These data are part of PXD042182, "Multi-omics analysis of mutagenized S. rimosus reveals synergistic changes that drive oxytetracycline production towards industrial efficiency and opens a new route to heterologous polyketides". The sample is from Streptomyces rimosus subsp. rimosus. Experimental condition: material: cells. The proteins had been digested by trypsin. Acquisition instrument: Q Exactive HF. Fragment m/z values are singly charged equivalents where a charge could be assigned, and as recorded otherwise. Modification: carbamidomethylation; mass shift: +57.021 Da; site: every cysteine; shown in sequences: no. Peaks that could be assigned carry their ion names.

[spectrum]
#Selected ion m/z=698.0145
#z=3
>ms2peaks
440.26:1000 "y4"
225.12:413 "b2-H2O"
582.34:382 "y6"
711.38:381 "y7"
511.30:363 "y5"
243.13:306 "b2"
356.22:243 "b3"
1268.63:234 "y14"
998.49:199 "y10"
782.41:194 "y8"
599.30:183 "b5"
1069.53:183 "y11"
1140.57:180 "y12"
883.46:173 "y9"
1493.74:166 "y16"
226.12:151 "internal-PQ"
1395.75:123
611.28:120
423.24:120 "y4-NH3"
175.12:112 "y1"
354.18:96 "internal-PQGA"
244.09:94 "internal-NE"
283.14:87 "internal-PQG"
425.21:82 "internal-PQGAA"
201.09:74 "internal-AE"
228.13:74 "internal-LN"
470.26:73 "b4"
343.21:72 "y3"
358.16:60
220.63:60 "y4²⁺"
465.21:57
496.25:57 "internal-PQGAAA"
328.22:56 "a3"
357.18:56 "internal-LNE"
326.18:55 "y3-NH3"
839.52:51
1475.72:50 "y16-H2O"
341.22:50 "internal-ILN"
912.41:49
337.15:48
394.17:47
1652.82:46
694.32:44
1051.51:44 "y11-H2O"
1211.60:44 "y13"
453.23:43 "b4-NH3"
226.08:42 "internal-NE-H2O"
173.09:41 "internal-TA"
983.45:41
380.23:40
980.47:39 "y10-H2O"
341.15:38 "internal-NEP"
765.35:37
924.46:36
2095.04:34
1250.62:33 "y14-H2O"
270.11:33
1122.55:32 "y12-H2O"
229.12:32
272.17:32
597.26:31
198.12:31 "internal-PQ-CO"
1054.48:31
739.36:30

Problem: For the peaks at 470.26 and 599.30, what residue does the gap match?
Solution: The two peaks differ by 129.04; this matches glutamate (E), residue mass 129.04.

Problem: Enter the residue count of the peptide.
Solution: 21 amino acid residues.

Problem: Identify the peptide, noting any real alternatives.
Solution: {"(+42.01)-SILNEPQGAAADTAEAAPPAR": "99%"}